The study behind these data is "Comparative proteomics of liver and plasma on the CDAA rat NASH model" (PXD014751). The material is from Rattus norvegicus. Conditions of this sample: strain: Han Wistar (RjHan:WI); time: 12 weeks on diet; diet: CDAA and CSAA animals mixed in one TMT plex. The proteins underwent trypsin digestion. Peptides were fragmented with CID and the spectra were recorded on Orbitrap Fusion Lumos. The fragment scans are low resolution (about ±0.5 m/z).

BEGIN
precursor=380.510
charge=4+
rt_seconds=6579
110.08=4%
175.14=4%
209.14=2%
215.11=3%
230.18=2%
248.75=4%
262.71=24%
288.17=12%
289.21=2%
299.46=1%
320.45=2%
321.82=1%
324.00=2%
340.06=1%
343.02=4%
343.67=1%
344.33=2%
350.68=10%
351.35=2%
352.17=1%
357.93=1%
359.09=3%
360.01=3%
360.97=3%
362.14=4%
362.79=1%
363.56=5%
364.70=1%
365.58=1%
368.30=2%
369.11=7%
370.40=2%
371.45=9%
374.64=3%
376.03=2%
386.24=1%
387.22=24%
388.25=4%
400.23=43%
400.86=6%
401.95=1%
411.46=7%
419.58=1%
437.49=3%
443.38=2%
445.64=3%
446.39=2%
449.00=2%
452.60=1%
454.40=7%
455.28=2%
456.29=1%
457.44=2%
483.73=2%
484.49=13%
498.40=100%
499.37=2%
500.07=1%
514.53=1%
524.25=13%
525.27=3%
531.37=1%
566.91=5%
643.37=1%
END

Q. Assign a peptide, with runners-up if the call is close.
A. (+229.16)-LK(+229.16)VPVHVIR
Est. probability: 0.99

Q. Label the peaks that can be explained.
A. 175.14 = y1, 288.17 = y2, 387.22 = y3, 524.25 = y4, 262.71 = y4(2+), 350.68 = b2(2+), 400.23 = b3(2+), 498.40 = b5(2+), 566.91 = b6(2+), 110.08 = H immonium, 388.25 = y3 M+1, 525.27 = y4 M+1

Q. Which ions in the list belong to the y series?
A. y1, y2, y3 and y4.

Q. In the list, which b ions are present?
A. b2, b3, b5 and b6.

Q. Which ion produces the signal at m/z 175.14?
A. m/z 175.14 is identified as y1, representing the last residue (R), charge 1+.